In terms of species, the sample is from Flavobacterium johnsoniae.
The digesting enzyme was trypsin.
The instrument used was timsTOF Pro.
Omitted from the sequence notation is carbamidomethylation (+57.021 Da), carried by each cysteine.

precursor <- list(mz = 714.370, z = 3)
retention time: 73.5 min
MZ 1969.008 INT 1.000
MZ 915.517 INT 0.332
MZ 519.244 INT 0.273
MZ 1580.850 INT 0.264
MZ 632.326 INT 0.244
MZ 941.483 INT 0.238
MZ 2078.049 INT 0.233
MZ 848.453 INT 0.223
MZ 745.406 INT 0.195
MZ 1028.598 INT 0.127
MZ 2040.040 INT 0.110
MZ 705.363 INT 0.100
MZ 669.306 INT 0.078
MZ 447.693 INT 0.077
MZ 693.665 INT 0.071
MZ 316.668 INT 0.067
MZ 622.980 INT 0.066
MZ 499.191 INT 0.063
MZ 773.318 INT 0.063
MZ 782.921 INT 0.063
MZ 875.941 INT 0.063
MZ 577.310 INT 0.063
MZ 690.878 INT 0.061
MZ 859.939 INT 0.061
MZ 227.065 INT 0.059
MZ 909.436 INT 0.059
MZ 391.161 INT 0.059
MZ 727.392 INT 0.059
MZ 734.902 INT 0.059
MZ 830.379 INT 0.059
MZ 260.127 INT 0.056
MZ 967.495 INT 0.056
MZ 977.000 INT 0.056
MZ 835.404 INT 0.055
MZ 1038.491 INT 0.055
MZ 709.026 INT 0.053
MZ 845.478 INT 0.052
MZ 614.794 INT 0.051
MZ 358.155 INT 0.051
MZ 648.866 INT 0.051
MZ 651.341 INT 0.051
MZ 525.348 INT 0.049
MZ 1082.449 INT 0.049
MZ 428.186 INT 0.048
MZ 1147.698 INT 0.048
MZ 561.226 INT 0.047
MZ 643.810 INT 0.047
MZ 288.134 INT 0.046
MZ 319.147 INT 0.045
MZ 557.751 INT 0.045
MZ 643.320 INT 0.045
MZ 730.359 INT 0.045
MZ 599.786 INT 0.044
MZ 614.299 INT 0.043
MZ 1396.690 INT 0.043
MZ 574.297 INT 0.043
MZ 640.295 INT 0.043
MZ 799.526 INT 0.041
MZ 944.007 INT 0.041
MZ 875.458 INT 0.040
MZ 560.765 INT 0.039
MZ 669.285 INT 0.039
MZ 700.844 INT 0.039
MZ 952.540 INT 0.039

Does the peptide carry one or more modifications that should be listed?
No reportable modification.

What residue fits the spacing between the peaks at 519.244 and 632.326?
They sit 113.082 apart, and that matches leucine or isoleucine (L/I) (residue mass 113.084).

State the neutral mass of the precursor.
A neutral mass of 2140.088 Da follows from (m/z − 1.00728) × 3.

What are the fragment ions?
1969.008 -> y(17), 915.517 -> y(8), 519.244 -> y(4), 1580.850 -> y(14), 632.326 -> y(5), 941.483 -> y(16)^2, 848.453 -> y(15)^2, 745.406 -> y(6), 1028.598 -> y(9), 2040.040 -> y(18), 316.668 -> y(5)^2, 690.878 -> y(12)^2, 859.939 -> b(16)-H2O^2, 727.392 -> y(6)-H2O, 830.379 -> b(8)-H2O, 260.127 -> b(3), 428.186 -> b(4)-H2O, 561.226 -> b(5), 1396.690 -> b(13)

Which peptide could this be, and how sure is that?
TASWDISSHQLAVILNEEK, very strong, 99%

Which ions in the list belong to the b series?
b3, b5 and b13.